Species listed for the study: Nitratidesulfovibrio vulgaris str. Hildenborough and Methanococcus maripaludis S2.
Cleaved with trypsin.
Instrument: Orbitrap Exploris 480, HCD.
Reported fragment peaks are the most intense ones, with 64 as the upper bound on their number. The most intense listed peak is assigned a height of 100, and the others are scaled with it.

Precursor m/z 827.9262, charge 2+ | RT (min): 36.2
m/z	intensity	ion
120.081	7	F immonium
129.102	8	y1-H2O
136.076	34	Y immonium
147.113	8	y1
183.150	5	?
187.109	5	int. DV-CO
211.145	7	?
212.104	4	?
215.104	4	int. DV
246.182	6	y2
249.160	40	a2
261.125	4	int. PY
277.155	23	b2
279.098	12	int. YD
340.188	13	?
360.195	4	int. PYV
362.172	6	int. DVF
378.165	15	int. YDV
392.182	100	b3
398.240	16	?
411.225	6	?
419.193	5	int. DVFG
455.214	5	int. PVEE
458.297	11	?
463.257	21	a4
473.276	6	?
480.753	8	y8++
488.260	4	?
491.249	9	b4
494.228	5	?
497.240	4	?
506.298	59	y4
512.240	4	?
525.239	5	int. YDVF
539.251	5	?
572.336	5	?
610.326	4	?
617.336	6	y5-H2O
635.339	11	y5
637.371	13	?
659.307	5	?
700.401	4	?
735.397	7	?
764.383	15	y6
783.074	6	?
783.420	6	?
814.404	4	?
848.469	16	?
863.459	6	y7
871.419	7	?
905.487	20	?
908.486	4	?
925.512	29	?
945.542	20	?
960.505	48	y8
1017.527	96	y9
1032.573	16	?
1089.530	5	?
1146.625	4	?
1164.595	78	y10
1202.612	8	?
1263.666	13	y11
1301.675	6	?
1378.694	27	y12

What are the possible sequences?
#1 IYDVFGPVEEPYVK (very strong)
Likely also present: MVEEIKPDFIVYIGPNPAAPGPK (3+), giving y4 398.240, y7 637.371, y9 848.469, y10 905.487, b9 1089.530, b10 1202.612, b11 1301.675